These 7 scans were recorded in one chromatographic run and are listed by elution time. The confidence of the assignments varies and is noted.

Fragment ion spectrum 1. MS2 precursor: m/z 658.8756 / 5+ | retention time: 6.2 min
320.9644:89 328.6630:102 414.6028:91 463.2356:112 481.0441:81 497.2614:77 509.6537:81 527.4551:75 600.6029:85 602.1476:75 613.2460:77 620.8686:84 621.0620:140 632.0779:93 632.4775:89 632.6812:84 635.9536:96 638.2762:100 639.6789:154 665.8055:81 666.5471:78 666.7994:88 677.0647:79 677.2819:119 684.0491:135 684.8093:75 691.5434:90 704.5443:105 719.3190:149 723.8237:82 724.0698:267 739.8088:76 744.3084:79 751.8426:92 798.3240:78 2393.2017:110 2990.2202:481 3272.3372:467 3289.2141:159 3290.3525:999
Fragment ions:
| m/z | ion |
|---|---|
| 3290.35 | p |
| 2990.22 | y36 |
Rank 1: DGQGTAGGHGSGGGQRPGGGHGSGGGQGPGDGHGS(ph)GGGK
Conf.: unlikely, 20%
Not ruled out: DGQGTAGGHGS(ph)GGGQRPGGGHGSGGGQGPGDGHGSGGGK (unlikely, 15%); DGQGTAGGHGSGGGQRPGGGHGS(ph)GGGQGPGDGHGSGGGK (unlikely, 10%); DGQGT(ph)AGGHGSGGGQRPGGGHGSGGGQGPGDGHGSGGGK (unlikely, 10%)

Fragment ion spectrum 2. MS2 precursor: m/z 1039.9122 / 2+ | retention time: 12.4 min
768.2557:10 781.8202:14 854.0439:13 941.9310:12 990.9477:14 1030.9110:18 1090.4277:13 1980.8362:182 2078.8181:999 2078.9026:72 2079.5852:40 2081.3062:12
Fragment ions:
| m/z | ion |
|---|---|
| 2078.82 | p |
| 1030.91 | p-H2O(2+) |
| 1090.43 | y10 |
Rank 1: S(ph)QIRSRT(ph)PSASNDDQQE
Conf.: unlikely, 20%
Not ruled out: SQIRS(ph)RT(ph)PSASNDDQQE (unlikely, 15%); S(ph)QIRS(ph)RTPSASNDDQQE (unlikely, 15%)

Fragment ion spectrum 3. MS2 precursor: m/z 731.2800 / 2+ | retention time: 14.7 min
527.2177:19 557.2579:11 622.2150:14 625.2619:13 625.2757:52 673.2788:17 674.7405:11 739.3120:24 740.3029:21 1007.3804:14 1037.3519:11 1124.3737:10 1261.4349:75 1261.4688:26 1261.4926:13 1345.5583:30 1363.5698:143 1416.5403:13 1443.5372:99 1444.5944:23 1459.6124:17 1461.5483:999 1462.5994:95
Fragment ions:
| m/z | ion |
|---|---|
| 1461.55 | p |
| 1261.43 | y11 |
| 625.28 | b6-H3PO4 |
| 739.31 | y7 |
| 527.22 | y5 |
| 622.22 | y11-H2O(2+) |
| 674.74 | y12(2+) |
| 1037.35 | y9 |
| 1124.37 | y10 |
Rank 1: LSHSMS(ph)PDAQDGH
Conf.: probable, 85%
Not ruled out: LSHS(ph)MSPDAQDGH (unlikely, 5%)
Theoretical neutral mass: 1460.5392 Da
Error: +4.3 ppm
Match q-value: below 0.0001
Taxon: Homo sapiens

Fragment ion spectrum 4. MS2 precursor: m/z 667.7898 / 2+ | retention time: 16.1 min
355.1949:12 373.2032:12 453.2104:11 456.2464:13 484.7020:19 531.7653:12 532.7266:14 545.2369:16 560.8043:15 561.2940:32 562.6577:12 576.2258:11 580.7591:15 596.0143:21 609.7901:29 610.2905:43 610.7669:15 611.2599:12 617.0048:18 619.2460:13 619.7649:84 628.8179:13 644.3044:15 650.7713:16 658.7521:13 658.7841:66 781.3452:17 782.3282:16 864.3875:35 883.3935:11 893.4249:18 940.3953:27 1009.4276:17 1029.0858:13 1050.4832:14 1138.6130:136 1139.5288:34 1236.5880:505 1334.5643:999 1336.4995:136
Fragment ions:
| m/z | ion |
|---|---|
| 1334.56 | p |
| 864.39 | b8-H3PO4 |
| 940.40 | y8 |
| 781.35 | b7 |
| 782.33 | y6 |
| 456.25 | y4-H3PO4 |
| 355.19 | y3-H2O |
| 373.20 | y3 |
Rank 1: KVS(ph)GTLDT(ph)PEK
Conf.: probable, 85%
Theoretical neutral mass: 1333.5568 Da
Error: +6.2 ppm
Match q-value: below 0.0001
Taxon: Homo sapiens

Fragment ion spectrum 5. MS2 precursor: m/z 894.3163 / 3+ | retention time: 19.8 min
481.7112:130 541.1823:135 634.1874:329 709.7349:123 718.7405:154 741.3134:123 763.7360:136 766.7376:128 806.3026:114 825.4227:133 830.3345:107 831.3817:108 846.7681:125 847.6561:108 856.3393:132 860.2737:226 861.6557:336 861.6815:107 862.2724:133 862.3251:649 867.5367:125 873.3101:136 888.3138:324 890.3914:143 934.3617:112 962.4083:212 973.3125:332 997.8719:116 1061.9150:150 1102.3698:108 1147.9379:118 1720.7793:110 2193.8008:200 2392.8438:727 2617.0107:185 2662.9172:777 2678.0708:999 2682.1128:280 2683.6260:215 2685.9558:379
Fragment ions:
| m/z | ion |
|---|---|
| 2392.84 | y20 |
| 861.66 | p-H3PO4(3+) |
| 973.31 | b16(2+) |
| 888.31 | p-H2O(3+) |
| 860.27 | b14(2+) |
| 962.41 | y8 |
| 2193.80 | y19-H2O |
| 481.71 | y8(2+) |
| 1147.94 | y20-H3PO4(2+) |
| 997.87 | y17-NH3(2+) |
Rank 1: C(cam)QT(ph)AEADS(ph)ESDHEVPEPESEM(ox)K
Conf.: unlikely, 20%
Not ruled out: C(cam)QTAEADS(ph)ES(ph)DHEVPEPESEM(ox)K (unlikely, 20%); C(cam)QT(ph)AEADSES(ph)DHEVPEPESEM(ox)K (unlikely, 20%)

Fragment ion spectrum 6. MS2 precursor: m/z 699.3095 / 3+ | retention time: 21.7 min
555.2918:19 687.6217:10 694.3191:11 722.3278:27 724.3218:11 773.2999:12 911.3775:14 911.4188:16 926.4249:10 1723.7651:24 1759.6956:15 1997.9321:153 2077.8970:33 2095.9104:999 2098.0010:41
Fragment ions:
| m/z | ion |
|---|---|
| 2095.91 | p |
| 722.33 | y11(2+) |
| 1723.77 | b14-H3PO4 |
| 555.29 | b5-H3PO4 |
| 911.38 | b14(2+) |
| 926.42 | b15-H3PO4(2+) |
Rank 1: SRIES(ph)PERTDVY(ph)VEQK
Conf.: possible, 40%
Not ruled out: S(ph)RIESPERTDVY(ph)VEQK (unlikely, 10%); SRIES(ph)PERT(ph)DVYVEQK (unlikely, 5%)

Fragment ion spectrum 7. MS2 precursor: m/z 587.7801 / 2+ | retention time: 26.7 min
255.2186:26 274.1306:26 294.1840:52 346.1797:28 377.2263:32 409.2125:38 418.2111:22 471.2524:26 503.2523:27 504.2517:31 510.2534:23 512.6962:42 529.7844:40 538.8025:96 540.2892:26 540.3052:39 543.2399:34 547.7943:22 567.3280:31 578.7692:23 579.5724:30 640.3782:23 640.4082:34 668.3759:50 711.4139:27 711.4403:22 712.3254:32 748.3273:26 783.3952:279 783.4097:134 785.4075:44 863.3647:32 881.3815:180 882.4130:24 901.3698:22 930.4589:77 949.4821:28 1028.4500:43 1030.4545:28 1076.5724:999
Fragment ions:
| m/z | ion |
|---|---|
| 783.40 | b7-H3PO4 |
| 881.38 | b7 |
| 538.80 | p-H3PO4(2+) |
| 930.46 | b8-H3PO4 |
| 294.18 | y2 |
| 668.38 | b6-H3PO4 |
| 1028.45 | b8 |
| 409.21 | y3 |
| 863.36 | b7-H2O |
| 567.33 | b5-H3PO4 |
| 748.33 | b6-H2O |
| 578.77 | p-H2O(2+) |
| 510.25 | y4 |
| 901.37 | y7-H2O |
Rank 1: VRLS(ph)ETDFK
Conf.: confident, 98%
Theoretical neutral mass: 1173.5431 Da
Error: +2.2 ppm
Taxon: Homo sapiens

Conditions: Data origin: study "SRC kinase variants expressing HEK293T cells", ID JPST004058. The origin of the sample is Homo sapiens. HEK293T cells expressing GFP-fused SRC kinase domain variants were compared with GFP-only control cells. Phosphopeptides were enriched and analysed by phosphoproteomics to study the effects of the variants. Sample details: strain: HEK293T; material: cell lysate; extract: TiO2 phosphopeptide enrichment. Enzyme: trypsin.